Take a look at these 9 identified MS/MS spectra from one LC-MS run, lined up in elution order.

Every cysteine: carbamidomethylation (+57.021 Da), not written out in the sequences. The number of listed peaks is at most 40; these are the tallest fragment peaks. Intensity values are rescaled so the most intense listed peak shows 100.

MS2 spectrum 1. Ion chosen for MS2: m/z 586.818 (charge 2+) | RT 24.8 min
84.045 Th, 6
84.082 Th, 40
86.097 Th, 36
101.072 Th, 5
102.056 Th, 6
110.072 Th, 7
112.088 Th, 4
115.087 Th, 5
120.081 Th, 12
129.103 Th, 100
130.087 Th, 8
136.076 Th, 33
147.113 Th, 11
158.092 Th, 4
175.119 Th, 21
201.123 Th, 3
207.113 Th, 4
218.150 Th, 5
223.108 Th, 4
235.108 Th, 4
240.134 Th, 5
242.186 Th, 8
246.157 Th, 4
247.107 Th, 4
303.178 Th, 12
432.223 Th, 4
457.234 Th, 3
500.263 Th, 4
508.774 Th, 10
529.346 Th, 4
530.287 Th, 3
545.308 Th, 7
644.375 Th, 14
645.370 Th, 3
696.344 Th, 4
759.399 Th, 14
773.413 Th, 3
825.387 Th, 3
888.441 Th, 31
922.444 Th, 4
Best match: [Carbamyl]-LKEDVLEQR
Match probability: 0.99
Other candidates: n/a
Molecular formula: C49H85N15O18
Calculated monoisotopic mass: 1171.6197 Da
Fragment ions:
84.045: E-H2O immonium
84.082: K-NH3 immonium
86.097: L/I immonium
101.072: Q immonium
102.056: E immonium
112.088: R-NH3 immonium
129.103: a1
158.092: y1-NH3
175.119: y1
303.178: y2
432.223: y3
500.263: y8-NH3^2
508.774: y8^2
545.308: y4
644.375: y5
759.399: y6
888.441: y7

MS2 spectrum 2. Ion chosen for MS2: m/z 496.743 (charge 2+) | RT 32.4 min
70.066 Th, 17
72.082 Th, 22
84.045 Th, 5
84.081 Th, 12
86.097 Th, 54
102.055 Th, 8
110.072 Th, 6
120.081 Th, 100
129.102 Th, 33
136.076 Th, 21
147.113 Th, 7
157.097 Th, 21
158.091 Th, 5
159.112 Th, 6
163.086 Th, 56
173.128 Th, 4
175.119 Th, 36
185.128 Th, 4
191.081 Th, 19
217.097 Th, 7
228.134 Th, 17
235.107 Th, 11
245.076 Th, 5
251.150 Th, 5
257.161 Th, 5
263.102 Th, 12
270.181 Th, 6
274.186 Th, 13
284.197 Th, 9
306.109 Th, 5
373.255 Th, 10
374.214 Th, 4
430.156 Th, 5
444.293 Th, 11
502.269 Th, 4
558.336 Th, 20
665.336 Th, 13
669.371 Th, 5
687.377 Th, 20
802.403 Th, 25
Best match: [Carbamyl]-FDENAVVR
Match probability: 0.99
Other candidates: n/a
Molecular formula: C42H65N13O15
Calculated monoisotopic mass: 991.4723 Da
Fragment ions:
72.082: V immonium
84.045: E-H2O immonium
102.055: E immonium
120.081: F immonium
158.091: y1-NH3
163.086: a1
175.119: y1
191.081: b1
245.076: internal-DE
257.161: y2-NH3
270.181: internal-AVV
274.186: y2
306.109: b2
373.255: y3
430.156: internal-DENA
444.293: y4
558.336: y5
669.371: y6-H2O
687.377: y6
802.403: y7

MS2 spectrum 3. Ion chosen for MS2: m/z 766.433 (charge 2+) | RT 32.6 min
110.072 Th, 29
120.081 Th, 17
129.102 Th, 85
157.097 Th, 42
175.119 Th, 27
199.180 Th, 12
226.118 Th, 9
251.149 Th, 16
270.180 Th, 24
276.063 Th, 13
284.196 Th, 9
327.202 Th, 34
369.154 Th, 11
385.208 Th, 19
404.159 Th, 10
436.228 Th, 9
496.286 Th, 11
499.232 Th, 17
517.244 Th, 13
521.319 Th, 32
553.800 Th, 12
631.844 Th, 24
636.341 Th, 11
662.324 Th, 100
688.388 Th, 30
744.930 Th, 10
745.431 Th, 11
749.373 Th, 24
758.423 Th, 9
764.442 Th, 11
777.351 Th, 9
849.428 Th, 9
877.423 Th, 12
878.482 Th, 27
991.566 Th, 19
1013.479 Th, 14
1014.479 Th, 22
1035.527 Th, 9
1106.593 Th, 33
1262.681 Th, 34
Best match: [Carbamyl]-IIGVDINKDKFAR
Match probability: 0.99
Other candidates: n/a
Molecular formula: C68H114N20O20
Calculated monoisotopic mass: 1530.8518 Da
Fragment ions:
120.081: F immonium
129.102: a1
157.097: b1
175.119: y1
270.180: b2
327.202: b3
385.208: internal-IGVD
496.286: y8^2
521.319: y4
553.800: y9^2
631.844: y11^2
636.341: y5
688.388: y12^2
764.442: y6
878.482: y7
991.566: y8
1106.593: y9
1262.681: y11

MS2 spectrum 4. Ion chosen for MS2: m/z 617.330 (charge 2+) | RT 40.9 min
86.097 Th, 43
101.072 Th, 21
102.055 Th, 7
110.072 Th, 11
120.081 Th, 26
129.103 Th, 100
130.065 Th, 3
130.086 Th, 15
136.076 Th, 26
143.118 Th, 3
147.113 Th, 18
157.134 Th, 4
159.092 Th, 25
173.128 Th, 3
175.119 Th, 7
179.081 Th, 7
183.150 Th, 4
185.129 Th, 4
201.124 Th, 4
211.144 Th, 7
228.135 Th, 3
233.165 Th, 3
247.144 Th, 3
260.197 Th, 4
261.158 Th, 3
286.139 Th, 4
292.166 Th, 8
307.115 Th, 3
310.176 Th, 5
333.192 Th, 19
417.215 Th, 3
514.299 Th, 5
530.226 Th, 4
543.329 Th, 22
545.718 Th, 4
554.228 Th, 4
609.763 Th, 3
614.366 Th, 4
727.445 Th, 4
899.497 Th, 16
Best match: [Carbamyl]-YKGDLAPLWK
Match probability: 0.90
Other candidates: n/a
Molecular formula: C59H88N14O15
Calculated monoisotopic mass: 1232.6554 Da
Fragment ions:
86.097: L/I immonium
129.103: y1-H2O
130.086: y1-NH3
136.076: Y immonium
147.113: y1
157.134: internal-LA-CO
159.092: W immonium
179.081: a1
183.150: internal-PL-CO
185.129: internal-LA
211.144: internal-PL
286.139: internal-GDL
333.192: y2
514.299: y9^2
543.329: y4
614.366: y5
727.445: y6
899.497: y8

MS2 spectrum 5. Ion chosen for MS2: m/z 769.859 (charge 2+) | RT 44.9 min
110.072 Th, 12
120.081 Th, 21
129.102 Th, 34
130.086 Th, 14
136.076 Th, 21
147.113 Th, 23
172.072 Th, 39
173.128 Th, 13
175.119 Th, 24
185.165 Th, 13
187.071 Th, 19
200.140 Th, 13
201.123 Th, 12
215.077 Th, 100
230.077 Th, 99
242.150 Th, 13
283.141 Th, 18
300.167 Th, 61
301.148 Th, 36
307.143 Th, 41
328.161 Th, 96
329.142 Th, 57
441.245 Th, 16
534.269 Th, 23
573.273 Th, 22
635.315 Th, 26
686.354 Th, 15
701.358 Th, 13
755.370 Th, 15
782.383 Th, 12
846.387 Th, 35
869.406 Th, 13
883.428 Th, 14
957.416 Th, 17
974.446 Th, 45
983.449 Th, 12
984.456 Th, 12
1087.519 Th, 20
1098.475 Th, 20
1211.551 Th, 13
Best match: [Acetyl]-GEVLDNSFTGGICK
Match probability: 0.99
Other candidates: n/a
Molecular formula: C65H103N17O24S
Calculated monoisotopic mass: 1537.7083 Da
Fragment ions:
120.081: F immonium
129.102: y1-H2O
130.086: y1-NH3
147.113: y1
307.143: y2
534.269: y5
635.315: y6
782.383: y7
869.406: y8
983.449: y9
984.456: y9 isotope
1098.475: y10
1211.551: y11

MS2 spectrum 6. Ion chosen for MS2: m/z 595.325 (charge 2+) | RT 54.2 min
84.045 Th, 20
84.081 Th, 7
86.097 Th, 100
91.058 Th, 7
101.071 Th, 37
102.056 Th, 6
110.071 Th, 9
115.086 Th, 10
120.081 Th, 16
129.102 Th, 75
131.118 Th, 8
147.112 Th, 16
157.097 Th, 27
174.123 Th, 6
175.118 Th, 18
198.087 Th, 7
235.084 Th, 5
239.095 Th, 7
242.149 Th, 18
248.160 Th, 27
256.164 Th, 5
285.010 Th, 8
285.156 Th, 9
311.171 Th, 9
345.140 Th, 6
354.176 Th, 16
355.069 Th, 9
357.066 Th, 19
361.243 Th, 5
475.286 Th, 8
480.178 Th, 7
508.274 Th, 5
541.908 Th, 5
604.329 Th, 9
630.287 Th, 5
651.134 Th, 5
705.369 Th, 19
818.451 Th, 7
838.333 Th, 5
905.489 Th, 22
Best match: [Carbamyl]-LQSLTENLTK
Match probability: 0.99
Other candidates: n/a
Molecular formula: C50H88N14O19
Calculated monoisotopic mass: 1188.6350 Da
Fragment ions:
84.045: E-H2O immonium
84.081: K-NH3 immonium
86.097: L/I immonium
101.071: Q immonium
102.056: E immonium
129.102: a1
147.112: y1
157.097: b1
248.160: y2
285.156: b2
345.140: internal-TEN
354.176: b3-H2O
361.243: y3
475.286: y4
508.274: y9-H2O^2
604.329: y5
705.369: y6
818.451: y7
905.489: y8

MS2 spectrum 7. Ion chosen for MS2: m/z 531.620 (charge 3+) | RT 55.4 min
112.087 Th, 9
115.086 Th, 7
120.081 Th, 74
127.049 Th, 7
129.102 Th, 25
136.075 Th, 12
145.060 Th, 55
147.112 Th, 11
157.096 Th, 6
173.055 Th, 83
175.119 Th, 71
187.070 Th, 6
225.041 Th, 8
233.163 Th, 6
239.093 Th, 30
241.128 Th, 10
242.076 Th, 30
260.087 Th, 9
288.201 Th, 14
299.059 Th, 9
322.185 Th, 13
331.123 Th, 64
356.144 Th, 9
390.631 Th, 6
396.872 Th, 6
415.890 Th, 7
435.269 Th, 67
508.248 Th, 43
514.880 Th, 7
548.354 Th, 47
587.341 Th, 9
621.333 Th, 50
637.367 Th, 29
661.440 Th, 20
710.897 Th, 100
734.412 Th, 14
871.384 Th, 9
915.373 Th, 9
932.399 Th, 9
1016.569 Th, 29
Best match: [Carbamyl]-EFTRPEEIIFLR
Match probability: 0.99
Other candidates: n/a
Molecular formula: C73H113N19O21
Calculated monoisotopic mass: 1591.8358 Da
Fragment ions:
112.087: R-NH3 immonium
120.081: F immonium
145.060: a1
173.055: b1
175.119: y1
288.201: y2
356.144: internal-PEE
435.269: y3
548.354: y4
637.367: y10^2
661.440: y5
710.897: y11^2
915.373: b7-NH3
932.399: b7
1016.569: y8

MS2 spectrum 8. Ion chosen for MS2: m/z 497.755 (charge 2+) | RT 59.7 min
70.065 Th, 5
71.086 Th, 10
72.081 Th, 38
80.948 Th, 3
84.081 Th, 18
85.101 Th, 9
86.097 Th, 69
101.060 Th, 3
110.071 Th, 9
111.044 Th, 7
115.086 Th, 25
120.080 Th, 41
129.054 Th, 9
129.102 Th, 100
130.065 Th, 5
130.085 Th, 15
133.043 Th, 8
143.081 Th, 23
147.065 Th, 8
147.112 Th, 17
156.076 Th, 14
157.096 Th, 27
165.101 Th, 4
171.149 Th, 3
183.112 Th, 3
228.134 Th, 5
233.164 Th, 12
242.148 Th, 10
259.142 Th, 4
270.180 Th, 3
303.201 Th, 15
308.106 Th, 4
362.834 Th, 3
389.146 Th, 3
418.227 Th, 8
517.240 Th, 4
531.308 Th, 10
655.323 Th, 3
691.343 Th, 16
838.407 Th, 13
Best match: [Carbamyl]-IFCLDGVK
Match probability: 0.99
Other candidates: n/a
Molecular formula: C44H71N11O13S
Calculated monoisotopic mass: 993.4954 Da
Fragment ions:
72.081: V immonium
84.081: K-NH3 immonium
86.097: L/I immonium
120.080: F immonium
129.102: a1
130.085: y1-NH3
133.043: C(cam) immonium
147.112: y1
157.096: b1
303.201: y3
308.106: internal-FC
389.146: internal-CLD
418.227: y4
531.308: y5
691.343: y6
838.407: y7

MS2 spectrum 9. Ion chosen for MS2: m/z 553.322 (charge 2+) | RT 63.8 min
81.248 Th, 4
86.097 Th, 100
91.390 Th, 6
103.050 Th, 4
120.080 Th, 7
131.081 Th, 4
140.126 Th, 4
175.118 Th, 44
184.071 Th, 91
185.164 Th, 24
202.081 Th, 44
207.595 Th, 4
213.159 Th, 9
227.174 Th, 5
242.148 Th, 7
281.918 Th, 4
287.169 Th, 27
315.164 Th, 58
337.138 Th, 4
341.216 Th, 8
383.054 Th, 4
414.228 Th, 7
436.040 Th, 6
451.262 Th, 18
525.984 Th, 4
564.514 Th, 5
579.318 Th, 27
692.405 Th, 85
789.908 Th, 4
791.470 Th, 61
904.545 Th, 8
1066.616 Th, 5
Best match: [Carbamyl]-SALVLQYLR
Match probability: 0.99
Other candidates: n/a
Molecular formula: C50H84N14O14
Calculated monoisotopic mass: 1104.6291 Da
Fragment ions:
86.097: L/I immonium
103.050: a1
175.118: y1
184.071: b2-H2O
185.164: internal-LV-CO
202.081: b2
213.159: internal-LV
242.148: internal-LQ
287.169: a3
315.164: b3
341.216: internal-VLQ
414.228: b4
451.262: y3
579.318: y4
692.405: y5
791.470: y6
904.545: y7

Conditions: This sample is of Homo sapiens origin. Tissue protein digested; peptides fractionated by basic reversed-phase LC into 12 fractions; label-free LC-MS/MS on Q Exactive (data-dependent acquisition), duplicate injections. Conditions of this sample: material: lung tissue; clinical group: lung squamous cell carcinoma tumor; method: label-free LC-MS/MS, Q Exactive, basic reversed-phase fractionation; fraction: bRPLC fraction 12. Peptides were generated by digestion with trypsin. Fragmented by HCD.